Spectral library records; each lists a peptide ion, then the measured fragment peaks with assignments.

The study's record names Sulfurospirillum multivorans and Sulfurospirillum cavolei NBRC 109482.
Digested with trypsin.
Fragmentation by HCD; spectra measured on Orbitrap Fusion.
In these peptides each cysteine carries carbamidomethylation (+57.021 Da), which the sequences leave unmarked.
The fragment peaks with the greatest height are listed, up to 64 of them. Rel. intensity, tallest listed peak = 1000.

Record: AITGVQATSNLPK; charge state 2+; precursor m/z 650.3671
#1 858.470=1000 y8
#2 157.134=962 a2
#3 730.411=809 y7
#4 244.166=672 y2
#5 185.129=637 b2
#6 1115.607=590 y11
#7 1014.559=497 y10
#8 659.374=458 y6
#9 841.443=327 y8-NH3
#10 325.187=275 b4-H2O
#11 329.182=261
#12 258.145=257 int TGV
#13 343.198=211 b4
#14 558.326=191 y5
#15 414.272=187 a5
#16 957.538=186 y9
#17 286.176=172 b3
#18 420.733=154 y8-H2O++
#19 598.284=140
#20 159.076=134 int TG
#21 442.267=126 b5
#22 129.102=119 y1-H2O
#23 641.363=111 b7
#24 840.459=110 y8-H2O
#25 872.449=108
#26 386.204=99 int TGVQ
#27 357.250=99 y3
#28 457.241=93
#29 228.134=91 int VQ
#30 213.124=90
#31 226.155=89 y2-H2O
#32 615.311=81
#33 487.252=79
#34 471.293=75 y4
#35 230.150=72
#36 147.113=69 y1
#37 597.300=69
#38 429.738=68 y8++
#39 299.172=67 int VQA
#40 239.176=64
#41 424.256=61 b5-H2O
#42 558.307=60 y11++
#43 549.302=58 y11-H2O++
#44 771.401=58
#45 396.261=54
#46 282.145=53
#47 285.156=52 int GVQ
#48 215.139=47 int IT
#49 712.400=43 y7-H2O
#50 479.273=41 y9++
#51 412.219=40 int SNLP
#52 1098.583=40 y11-NH3
#53 997.533=39 y10-NH3
#54 439.231=38
#55 485.200=37
#56 854.439=36
#57 275.171=36
#58 570.326=35 b6
#59 397.245=35
#60 230.114=35
#61 311.172=33
#62 157.097=33 int GV
#63 1056.571=32 b11
#64 240.134=32 int TGV-H2O
Est. probability: 99%

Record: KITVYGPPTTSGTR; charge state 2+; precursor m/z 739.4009
#1 873.443=1000 y9
#2 1036.507=900 y10
#3 392.214=702
#4 129.102=649
#5 1236.623=599 y12
#6 816.422=597 y8
#7 305.182=473
#8 505.298=419
#9 721.389=284
#10 1135.575=264 y11
#11 110.071=261
#12 235.108=251
#13 267.109=218
#14 1212.612=204
#15 730.856=203
#16 605.378=182
#17 348.192=170
#18 405.177=151
#19 703.379=150
#20 1099.527=150
#21 537.252=140
#22 204.134=140
#23 414.308=140 a4
#24 221.103=131
#25 442.303=130 b4
#26 147.113=128
#27 1323.644=126
#28 518.261=121
#29 1349.707=120 y13
#30 662.388=113 b6
#31 577.371=109
#32 408.714=96 y8++
#33 136.076=94 immonium Y
#34 242.186=92 b2
#35 576.336=90
#36 343.234=87 b3
#37 435.224=84
#38 201.123=83
#39 339.166=78
#40 197.165=76
#41 500.251=75
#42 719.370=69 y7
#43 173.128=69
#44 374.204=66
#45 214.191=65 a2
#46 1341.654=65
#47 247.144=62
#48 730.901=62 p-H2O++ isotope
#49 829.383=61
#50 417.213=61 int VYGP
#51 171.065=61
#52 316.177=60
#53 450.220=60
#54 1012.496=59
#55 593.295=57
#56 185.129=57
#57 189.076=57
#58 575.283=56
#59 650.338=56
#60 666.321=56
#61 130.086=55
#62 730.400=54 p-H2O++
#63 813.398=54
#64 423.187=54
Est. probability: 90%

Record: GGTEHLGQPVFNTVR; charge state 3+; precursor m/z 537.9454
#1 636.348=1000 y5
#2 780.365=462 b8
#3 689.366=443
#4 244.166=344
#5 169.134=263 int PV-CO
#6 489.279=249 y4
#7 832.469=220 y7
#8 274.104=166
#9 439.212=128 b9++
#10 735.416=124 y6
#11 802.451=124
#12 602.334=117
#13 416.738=112 y7++
#14 256.093=110
#15 341.182=91
#16 129.102=90
#17 187.144=85
#18 595.285=83 b6
#19 615.347=80
#20 175.119=78 y1
#21 197.129=76 int PV
#22 326.164=74
#23 228.098=71
#24 669.333=71
#25 375.235=63 y3
#26 443.247=59
#27 652.306=59 b7
#28 619.320=55 y5-NH3
#29 762.355=55 b8-H2O
#30 446.207=54
#31 369.177=54
#32 381.680=49 b8-H2O++
#33 482.200=48 b5
#34 226.155=48
#35 373.167=45
#36 752.370=45 a8
#37 246.109=45
#38 147.113=44
#39 333.123=44
#40 425.215=44
#41 215.139=39
#42 472.252=37 y4-NH3
#43 520.278=34
#44 390.686=30 b8++
#45 701.294=30
#46 976.487=29 b10
#47 567.290=28 a6
#48 173.056=28
#49 834.412=28
#50 308.177=26
#51 421.694=26
#52 274.187=24 y2
#53 430.207=24 b9-H2O++
#54 201.124=24 int TV
#55 563.336=24
#56 383.696=24
#57 860.457=23
#58 418.212=23
#59 454.205=23 a5
#60 357.250=23
#61 262.119=23 int FN
#62 948.505=22
#63 474.749=21
#64 466.235=21
Est. probability: 99%

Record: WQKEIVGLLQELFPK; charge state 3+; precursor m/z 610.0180
#1 742.374=1000
#2 987.537=791
#3 671.337=588
#4 744.451=546
#5 631.367=515
#6 873.494=318
#7 355.070=304
#8 129.102=281 y1-H2O
#9 147.113=276 y1
#10 244.166=258 y2
#11 542.294=245
#12 173.453=220
#13 244.093=218
#14 970.510=215
#15 841.442=212
#16 724.363=204
#17 761.420=201 y6
#18 502.324=196
#19 260.197=184
#20 372.176=177
#21 471.257=157
#22 373.281=155
#23 143.118=144
#24 120.081=137 immonium F
#25 633.361=125 y5
#26 391.234=123 y3
#27 130.086=119 y1-NH3
#28 653.327=114
#29 159.092=111 immonium W
#30 102.055=107 immonium E
#31 371.193=104
#32 998.505=96
#33 954.542=95 b8
#34 243.134=93
#35 136.076=92
#36 570.325=91
#37 214.119=90
#38 226.082=89
#39 728.347=89
#40 855.481=86
#41 259.092=86
#42 201.087=84
#43 357.177=84
#44 336.172=81
#45 615.262=81
#46 1044.610=80 y9
#47 354.166=80
#48 955.484=79
#49 216.098=75
#50 171.113=73
#51 485.261=72
#52 613.357=70
#53 371.690=68
#54 504.317=65 y4
#55 542.767=61
#56 1084.527=60
#57 1069.578=59
#58 685.368=59 b5
#59 411.223=58
#60 714.381=58
#61 1086.604=58
#62 215.139=58
#63 242.150=57
#64 477.245=53
Est. probability: 99%

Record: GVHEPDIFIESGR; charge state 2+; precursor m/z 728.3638
#1 1033.532=1000 y9
#2 294.156=370 b3
#3 423.199=300 b4
#4 267.109=234 int HE
#5 1162.575=199 y10
#6 110.071=170 immonium H
#7 276.146=163 b3-H2O
#8 650.321=151 y11++
#9 821.453=121 y7
#10 269.107=107
#11 395.204=85 a4
#12 129.102=76 a2
#13 883.465=76
#14 613.277=74
#15 173.452=70
#16 249.098=67 int HE-H2O
#17 966.454=63
#18 239.114=58 int HE-CO
#19 147.113=57
#20 1186.569=54
#21 812.428=52
#22 319.173=49 y3
#23 708.368=47 y6
#24 298.097=43
#25 710.848=42
#26 175.119=41 y1
#27 136.076=40
#28 273.108=37
#29 632.311=36 b12-H2O++
#30 260.197=35
#31 263.070=34
#32 1044.570=34
#33 459.209=32
#34 377.113=31
#35 662.318=29
#36 936.480=28 y8
#37 330.166=28 int IES
#38 561.299=27 y5
#39 130.086=27
#40 1144.566=26 y10-H2O
#41 819.385=26
#42 996.550=26
#43 448.215=26 y4
#44 719.361=25 p-H2O++
#45 114.837=25
#46 166.061=24
#47 116.071=24
#48 159.113=23
#49 388.162=23
#50 185.165=22
#51 429.138=22
#52 252.080=21
#53 1026.539=21
#54 405.189=20 b4-H2O
#55 411.181=20
#56 490.197=20
#57 241.112=19
#58 569.330=19
#59 1157.653=19
#60 704.358=19
#61 1185.566=17
#62 892.427=16
#63 1299.636=16 y11
#64 295.103=16
Est. probability: 99%